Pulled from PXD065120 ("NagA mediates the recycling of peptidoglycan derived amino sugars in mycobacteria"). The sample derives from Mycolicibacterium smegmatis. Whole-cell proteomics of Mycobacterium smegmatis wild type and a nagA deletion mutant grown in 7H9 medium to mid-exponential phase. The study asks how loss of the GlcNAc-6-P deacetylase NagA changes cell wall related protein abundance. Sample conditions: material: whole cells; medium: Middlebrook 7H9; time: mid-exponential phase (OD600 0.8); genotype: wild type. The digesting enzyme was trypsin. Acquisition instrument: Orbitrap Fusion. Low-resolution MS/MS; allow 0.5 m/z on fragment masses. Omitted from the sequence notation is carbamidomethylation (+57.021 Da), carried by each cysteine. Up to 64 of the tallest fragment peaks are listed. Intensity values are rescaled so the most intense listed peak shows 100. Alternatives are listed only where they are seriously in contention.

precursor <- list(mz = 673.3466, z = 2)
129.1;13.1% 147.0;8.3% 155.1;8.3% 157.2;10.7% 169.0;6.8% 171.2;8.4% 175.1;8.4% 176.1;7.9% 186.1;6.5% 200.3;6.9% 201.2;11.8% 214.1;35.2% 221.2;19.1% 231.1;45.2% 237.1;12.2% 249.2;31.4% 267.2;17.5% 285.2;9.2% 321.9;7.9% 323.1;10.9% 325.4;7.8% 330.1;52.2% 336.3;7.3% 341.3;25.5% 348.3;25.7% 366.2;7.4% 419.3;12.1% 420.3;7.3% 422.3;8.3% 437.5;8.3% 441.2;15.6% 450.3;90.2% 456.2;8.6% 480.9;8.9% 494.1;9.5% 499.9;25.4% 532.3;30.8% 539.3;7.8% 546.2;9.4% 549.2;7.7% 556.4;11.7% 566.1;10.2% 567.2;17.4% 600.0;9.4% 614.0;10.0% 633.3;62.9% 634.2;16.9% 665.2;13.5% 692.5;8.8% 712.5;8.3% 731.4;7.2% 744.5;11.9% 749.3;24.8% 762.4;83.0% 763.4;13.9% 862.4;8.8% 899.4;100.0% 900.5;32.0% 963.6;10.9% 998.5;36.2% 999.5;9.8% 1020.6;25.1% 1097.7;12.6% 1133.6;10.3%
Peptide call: FTVVHETGAATGR (firm)
Modifications: none | Monoisotopic mass: 1344.6786 Da | Error: +0.0 ppm | Intensity explained: 64% | Cleavages seen: 8 of 12 | Neutral mass: 1344.679 Da | Order not fixed by the main ion series: G8-G12
Fragment annotation:
| m/z | ion |
|---|---|
| 175.1 | y1+ |
| 532.3 | y6+ |
| 633.3 | y7+ |
| 762.4 | y8+ |
| 899.4 | y9+ |
| 450.3 | y9++ |
| 998.5 | y10+ |
| 499.9 | y10++ |
| 1097.7 | y11+ |
| 600.0 | y12++ |
| 249.2 | b2+ |
| 348.3 | b3+ |
| 157.2 | y1-H2O+ |
| 214.1 | y2-H2O+ |
| 231.1 | b2-H2O+ |
| 330.1 | b3-H2O+ |
| 221.2 | a2+ |
| 419.3 | a4+ |
| 556.4 | a5+ |
| 634.2 | y7+ isotope |
| 763.4 | y8+ isotope |
| 900.5 | y9+ isotope |
| 999.5 | y10+ isotope |